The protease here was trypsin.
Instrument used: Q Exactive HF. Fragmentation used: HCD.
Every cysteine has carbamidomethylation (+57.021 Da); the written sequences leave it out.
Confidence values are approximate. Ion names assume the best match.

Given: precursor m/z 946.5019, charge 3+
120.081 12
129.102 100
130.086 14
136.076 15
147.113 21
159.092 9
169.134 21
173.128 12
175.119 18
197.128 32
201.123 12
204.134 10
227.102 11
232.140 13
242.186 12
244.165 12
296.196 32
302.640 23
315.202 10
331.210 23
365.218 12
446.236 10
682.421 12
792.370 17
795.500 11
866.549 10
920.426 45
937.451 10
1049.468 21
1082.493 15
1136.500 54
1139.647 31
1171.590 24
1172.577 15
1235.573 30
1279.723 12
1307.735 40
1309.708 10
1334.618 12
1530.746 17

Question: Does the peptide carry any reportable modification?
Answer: Modifications to report: none.

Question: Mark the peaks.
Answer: 175.12 is y(1), 232.14 is y(2), 331.21 is y(3), 446.24 is y(4), 792.37 is y(7), 920.43 is y(9), 1049.47 is y(10), 1136.50 is y(11), 1235.57 is y(12), 1334.62 is y(13), 1530.75 is y(15), 682.42 is b(6), 795.50 is b(7), 866.55 is b(8), 1139.65 is b(11), 1307.74 is b(13), 169.13 is internal PV-CO, 197.13 is internal PV, 296.20 is internal PVV, 365.22 is internal PAPV

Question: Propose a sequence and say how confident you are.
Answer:
- IIRDAILAEGSPAPVVVSEGANTMDVGR 0.99

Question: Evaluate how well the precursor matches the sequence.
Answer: From the calculated m/z, 946.4990, an error of +3.0 ppm follows.